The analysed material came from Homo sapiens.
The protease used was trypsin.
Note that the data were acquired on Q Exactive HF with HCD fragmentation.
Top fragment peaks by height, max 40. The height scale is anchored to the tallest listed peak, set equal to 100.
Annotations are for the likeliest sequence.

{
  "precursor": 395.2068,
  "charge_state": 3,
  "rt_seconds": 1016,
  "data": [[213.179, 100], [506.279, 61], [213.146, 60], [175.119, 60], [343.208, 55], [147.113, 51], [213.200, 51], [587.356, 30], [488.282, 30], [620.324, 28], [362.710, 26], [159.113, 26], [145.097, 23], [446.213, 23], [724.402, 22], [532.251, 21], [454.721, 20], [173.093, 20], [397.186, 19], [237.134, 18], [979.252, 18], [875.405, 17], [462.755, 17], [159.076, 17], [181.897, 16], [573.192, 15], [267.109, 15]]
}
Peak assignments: 147.113 is y1, 159.113 is y3^2, 488.282 is y5, 587.356 is y6, 724.402 is y7, 362.710 is y7^2, 462.755 is y9^2, 173.093 is b2, 145.097 is a2
Shortlist:
#1 ATSAEHVNGGLK - 0.99
Mods: none
Formula: C49H82N16O18
Calculated mass: 1182.5993 Da
Share of listed intensity explained: 29%
Source protein: Mediator of RNA polymerase II transcription subunit 13 (MED13, Q9UHV7)
Location: 1168-1179
Observed mass: 1182.599 Da
Residues the ladder does not order: A1-T2, A4-E5, N8-G9, G10-L11